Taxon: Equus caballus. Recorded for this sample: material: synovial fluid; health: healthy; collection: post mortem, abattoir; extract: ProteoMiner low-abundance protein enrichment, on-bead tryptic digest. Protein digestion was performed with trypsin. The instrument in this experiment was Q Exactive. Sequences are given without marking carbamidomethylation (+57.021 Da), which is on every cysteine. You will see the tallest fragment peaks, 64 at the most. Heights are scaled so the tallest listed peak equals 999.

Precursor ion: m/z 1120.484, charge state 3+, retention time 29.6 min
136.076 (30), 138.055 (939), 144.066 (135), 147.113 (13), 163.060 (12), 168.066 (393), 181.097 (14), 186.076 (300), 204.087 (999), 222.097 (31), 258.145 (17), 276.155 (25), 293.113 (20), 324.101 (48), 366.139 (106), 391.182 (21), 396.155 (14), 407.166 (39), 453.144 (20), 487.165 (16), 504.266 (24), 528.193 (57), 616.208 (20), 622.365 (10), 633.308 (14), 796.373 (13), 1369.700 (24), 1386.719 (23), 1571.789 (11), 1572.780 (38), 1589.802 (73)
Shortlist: unknown
Neutral mass: 3358.430 Da